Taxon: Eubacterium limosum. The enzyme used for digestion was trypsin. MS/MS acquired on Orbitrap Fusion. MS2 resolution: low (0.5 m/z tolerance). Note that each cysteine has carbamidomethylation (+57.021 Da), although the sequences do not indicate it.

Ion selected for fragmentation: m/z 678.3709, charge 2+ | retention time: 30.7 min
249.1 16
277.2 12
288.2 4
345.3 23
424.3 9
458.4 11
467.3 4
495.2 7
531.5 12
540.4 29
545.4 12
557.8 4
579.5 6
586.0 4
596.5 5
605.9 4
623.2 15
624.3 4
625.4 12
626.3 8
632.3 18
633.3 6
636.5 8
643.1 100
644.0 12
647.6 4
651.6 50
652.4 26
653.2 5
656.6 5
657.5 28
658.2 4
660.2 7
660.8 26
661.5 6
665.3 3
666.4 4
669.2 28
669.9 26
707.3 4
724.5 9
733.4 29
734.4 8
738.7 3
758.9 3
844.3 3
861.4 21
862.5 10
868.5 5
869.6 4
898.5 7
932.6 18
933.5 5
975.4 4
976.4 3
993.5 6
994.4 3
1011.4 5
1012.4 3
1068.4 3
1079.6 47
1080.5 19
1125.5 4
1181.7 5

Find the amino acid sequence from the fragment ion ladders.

Neutral precursor mass: 1354.727 Da, from m/z 678.3709 at charge 2+.

Reading from the C-terminal end, the y series starts at water plus a proton (19.018):
y2 288.2: +269.2 = a gap (could be L/I + R, in either order)
y3 345.3: +57.1 = G
y4 458.4: +113.1 = L/I
y5 545.4: +87.0 = S
y6 632.3: +86.9 = S
y7 733.4: +101.1 = T
y8 861.4: +128.0 = K/Q
y9 932.6: +71.2 = A
y10 1079.6: +147.0 = F
From the last y ion to the intact peptide (MH+): 276.1 = a gap (could be E + F, or E + M(+15.99), or L/I + Y, in either order)

b series, N-terminal residue first, counted from a proton (1.007):
b2 277.2: +276.2 = a gap (could be E + F, or E + M(+15.99), or L/I + Y, in either order)
b3 424.3: +147.1 = F
b4 495.2: +70.9 = A
b5 623.2: +128.0 = K/Q
b6 724.5: +101.3 = T
b8 898.5: +174.0 = a gap consistent with S + S
b9 1011.4: +112.9 = L/I
b10 1068.4: +57.0 = G
b11 1181.7: +113.3 = L/I
Subtracting water and the last b ion from MH+: 156.0 = R

Putting the steps together: (276.2 Da)FA(K/Q)TSSLGLR. This is not a full sequence. Any L could be I.

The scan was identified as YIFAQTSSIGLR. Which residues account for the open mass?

YI weighs 276.147, for the gap of 276.2.
Total: 1354.725 Da calculated, 1354.727 Da from the precursor.

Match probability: 99%
Peak identities: 249.1 [a2+] | 277.2 [b2+] | 288.2 [y2+] | 345.3 [y3+] | 424.3 [b3+] | 458.4 [y4+] | 467.3 [a4+] | 495.2 [b4+] | 531.5 [y10-H2O++] | 540.4 [y10++] | 545.4 [y5+] | 623.2 [b5+] | 624.3 [b5+ isotope] | 632.3 [y6+] | 633.3 [y6+ isotope] | 669.2 [precursor-H2O++] | 707.3 [b6-NH3+] | 724.5 [b6+] | 733.4 [y7+] | 734.4 [y7+ isotope] | 861.4 [y8+] | 862.5 [y8+ isotope] | 898.5 [b8+] | 932.6 [y9+] | 933.5 [y9+ isotope] | 993.5 [b9-H2O+] | 994.4 [b9-H2O+ isotope] | 1011.4 [b9+] | 1012.4 [b9+ isotope] | 1068.4 [b10+] | 1079.6 [y10+] | 1080.5 [y10+ isotope] | 1181.7 [b11+]